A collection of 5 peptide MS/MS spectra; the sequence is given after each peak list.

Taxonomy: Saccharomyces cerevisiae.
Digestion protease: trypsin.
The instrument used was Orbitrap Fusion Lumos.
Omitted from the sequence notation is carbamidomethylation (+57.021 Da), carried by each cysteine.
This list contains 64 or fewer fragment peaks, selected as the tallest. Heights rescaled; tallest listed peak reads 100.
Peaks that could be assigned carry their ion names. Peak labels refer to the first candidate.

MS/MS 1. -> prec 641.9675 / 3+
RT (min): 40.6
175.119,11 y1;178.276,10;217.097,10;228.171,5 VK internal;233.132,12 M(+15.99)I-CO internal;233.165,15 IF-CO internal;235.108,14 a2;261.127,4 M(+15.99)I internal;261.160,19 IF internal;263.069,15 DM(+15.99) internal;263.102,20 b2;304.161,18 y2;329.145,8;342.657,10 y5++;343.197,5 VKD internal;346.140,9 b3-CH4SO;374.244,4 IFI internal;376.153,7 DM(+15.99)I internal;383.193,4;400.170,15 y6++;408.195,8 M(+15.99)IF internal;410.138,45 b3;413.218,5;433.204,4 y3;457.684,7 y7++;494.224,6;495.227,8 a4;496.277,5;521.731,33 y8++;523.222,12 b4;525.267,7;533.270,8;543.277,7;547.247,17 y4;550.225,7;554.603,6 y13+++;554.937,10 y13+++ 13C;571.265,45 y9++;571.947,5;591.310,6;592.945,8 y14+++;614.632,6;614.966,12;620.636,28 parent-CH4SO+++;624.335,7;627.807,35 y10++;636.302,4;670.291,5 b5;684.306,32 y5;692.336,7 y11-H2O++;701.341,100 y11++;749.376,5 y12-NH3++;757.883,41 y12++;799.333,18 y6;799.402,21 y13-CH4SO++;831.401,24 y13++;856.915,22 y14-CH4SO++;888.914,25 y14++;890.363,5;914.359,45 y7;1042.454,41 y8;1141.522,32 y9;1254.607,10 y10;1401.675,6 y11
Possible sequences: {"FDM(+15.99)IFIVKDDHNEER": "very strong, 99%"}
Formula: C84H126N22O28S; Intensity explained: 88%; Precursor neutral mass: 1922.881 Da

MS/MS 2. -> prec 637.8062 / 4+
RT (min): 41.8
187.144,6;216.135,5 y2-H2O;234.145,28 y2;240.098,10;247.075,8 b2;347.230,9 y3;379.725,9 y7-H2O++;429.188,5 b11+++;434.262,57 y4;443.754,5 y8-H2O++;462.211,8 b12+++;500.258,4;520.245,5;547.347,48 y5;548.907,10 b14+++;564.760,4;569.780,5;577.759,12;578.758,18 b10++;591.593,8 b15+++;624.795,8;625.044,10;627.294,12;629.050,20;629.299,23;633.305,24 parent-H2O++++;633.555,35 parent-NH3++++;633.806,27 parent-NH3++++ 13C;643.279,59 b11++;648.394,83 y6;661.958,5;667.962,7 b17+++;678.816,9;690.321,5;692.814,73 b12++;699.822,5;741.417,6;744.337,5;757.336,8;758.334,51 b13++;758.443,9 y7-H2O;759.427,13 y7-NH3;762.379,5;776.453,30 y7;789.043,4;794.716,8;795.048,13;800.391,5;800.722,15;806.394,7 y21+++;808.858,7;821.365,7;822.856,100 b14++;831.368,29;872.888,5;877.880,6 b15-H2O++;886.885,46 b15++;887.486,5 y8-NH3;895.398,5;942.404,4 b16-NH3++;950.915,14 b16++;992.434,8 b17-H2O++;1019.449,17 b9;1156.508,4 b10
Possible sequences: {"MDESDRTAIHEVMEQQTISISK": "very strong, 99%"}
Formula: C104H174N30O40S2; Intensity explained: 76%; Precursor neutral mass: 2547.196 Da

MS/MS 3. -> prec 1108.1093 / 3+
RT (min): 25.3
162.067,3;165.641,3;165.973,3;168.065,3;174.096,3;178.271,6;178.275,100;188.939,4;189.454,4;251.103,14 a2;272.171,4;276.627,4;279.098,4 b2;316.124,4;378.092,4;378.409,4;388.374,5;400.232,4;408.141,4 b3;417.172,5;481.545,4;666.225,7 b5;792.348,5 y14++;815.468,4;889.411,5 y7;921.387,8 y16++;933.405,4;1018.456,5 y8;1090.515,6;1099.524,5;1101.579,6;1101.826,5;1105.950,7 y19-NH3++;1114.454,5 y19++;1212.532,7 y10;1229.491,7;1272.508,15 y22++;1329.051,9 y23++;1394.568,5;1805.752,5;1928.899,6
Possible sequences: {"DYEEELSNDQEEEEGQGEGHENQSQEQR": "strong, 90%"}
Formula: C130H192N40O63; Intensity explained: 31%; Precursor neutral mass: 3321.306 Da

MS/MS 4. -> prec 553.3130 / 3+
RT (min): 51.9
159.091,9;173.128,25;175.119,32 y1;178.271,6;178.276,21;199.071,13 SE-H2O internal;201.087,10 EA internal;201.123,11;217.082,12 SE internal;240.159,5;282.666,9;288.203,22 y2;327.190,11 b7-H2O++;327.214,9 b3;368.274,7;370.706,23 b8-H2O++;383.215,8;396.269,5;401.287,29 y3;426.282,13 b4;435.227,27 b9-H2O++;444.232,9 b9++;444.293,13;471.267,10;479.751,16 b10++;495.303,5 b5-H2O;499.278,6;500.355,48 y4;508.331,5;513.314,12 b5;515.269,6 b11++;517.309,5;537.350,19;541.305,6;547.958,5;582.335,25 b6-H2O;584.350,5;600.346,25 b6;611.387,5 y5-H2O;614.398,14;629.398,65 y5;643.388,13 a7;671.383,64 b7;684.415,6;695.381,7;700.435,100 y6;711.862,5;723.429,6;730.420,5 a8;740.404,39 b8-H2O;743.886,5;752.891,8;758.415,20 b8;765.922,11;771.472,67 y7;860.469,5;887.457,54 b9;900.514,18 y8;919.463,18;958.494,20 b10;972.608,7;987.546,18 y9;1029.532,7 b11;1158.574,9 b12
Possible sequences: {"RAVVSSASEAAEVLLR": "very strong, 99%"}
Formula: C70H124N22O24; Intensity explained: 76%; Precursor neutral mass: 1656.917 Da

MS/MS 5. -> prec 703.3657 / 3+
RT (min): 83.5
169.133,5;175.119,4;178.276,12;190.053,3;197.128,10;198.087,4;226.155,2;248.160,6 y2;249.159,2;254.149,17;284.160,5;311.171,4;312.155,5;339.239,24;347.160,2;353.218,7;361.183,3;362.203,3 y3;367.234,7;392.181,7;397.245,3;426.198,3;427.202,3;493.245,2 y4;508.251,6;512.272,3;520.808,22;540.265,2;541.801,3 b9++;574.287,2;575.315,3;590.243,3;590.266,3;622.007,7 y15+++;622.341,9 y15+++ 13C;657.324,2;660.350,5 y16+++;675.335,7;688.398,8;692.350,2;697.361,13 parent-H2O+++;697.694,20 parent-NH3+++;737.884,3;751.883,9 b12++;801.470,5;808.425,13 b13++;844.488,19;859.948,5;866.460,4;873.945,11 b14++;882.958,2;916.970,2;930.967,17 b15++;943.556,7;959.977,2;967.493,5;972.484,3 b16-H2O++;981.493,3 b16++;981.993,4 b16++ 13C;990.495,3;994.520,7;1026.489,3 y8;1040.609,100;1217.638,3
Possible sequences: {"EDLARLLRDYQELMNTK": "strong, 85%", "something else": "very weak, 15%"}
Formula: C90H150N26O30S; Intensity explained: 26%; Precursor neutral mass: 2107.075 Da